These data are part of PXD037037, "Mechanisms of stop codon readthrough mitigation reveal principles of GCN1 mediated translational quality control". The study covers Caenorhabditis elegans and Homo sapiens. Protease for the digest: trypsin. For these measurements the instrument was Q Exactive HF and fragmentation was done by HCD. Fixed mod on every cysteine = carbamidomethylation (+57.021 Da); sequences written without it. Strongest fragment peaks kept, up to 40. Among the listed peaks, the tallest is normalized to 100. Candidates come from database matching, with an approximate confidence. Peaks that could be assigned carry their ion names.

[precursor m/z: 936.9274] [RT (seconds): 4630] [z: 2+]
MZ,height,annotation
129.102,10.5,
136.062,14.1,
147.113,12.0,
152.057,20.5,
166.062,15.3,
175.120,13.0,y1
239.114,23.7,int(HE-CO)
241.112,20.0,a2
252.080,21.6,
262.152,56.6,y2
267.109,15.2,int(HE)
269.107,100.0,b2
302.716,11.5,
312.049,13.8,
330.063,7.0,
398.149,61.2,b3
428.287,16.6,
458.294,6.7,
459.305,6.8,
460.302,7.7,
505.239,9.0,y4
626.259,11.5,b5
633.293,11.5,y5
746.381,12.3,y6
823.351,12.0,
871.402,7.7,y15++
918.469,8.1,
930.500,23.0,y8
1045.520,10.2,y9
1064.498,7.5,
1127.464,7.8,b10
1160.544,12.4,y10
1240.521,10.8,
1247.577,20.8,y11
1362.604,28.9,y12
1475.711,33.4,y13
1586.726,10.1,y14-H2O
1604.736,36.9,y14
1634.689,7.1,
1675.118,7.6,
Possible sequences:
1) MHELDSDDALLQQDSR, probability 99%
Modified residues: none
Calculated mass: 1871.8320 Da
Matched intensity: 71%
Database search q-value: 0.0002
Observed mass: 1871.840 Da